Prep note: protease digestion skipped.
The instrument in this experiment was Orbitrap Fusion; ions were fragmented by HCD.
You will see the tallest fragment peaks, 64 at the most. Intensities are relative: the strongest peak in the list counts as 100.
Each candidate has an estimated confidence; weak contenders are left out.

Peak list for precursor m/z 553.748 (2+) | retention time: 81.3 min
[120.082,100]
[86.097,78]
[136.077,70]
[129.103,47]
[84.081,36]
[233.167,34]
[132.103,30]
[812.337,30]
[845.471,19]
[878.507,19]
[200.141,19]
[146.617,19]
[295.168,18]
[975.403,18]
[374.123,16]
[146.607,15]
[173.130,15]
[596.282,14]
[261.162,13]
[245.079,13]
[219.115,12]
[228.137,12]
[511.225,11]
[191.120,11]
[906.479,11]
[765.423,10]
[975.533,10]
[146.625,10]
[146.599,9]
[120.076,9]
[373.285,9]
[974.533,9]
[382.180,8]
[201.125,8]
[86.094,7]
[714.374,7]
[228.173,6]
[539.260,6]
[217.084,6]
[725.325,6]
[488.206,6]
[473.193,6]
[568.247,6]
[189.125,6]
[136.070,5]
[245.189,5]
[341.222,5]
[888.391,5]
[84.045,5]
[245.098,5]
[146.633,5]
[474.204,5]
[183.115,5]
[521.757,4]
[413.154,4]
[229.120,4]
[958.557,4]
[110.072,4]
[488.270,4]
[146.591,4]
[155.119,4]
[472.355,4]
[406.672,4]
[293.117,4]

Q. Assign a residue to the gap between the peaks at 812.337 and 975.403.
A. The gap amounts to 163.066; the matching residue is tyrosine (Y) at residue mass 163.063.

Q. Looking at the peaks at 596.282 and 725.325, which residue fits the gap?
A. A residue mass of 129.043, that of glutamate (E), matches the observed gap of 129.043.

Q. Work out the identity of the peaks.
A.
* 132.10 = y1
* 295.17 = y2
* 539.26 = y4
* 596.28 = y5
* 725.33 = y6
* 888.39 = y7
* 219.12 = b2
* 382.18 = b3
* 511.23 = b4
* 568.25 = b5
* 812.34 = b7
* 975.40 = b8
* 191.12 = a2
* 521.76 = parent-CH4SO(2+)
* 245.10 = int. PM[Oxidation]
* 293.12 = int. YE
* 84.05 = E-H2O immonium
* 86.10 = L/I immonium
* 120.08 = F immonium
* 136.08 = Y immonium

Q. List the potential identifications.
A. FAYEGPM[Oxidation]YL (99%)
Probably co-isolated: FLDEEVKLI, 2+, precursor 553.31. Ions: y2 245.19, b2 261.16, y3 373.29, y4 472.36, y7 845.47, y8 958.56, b8 974.53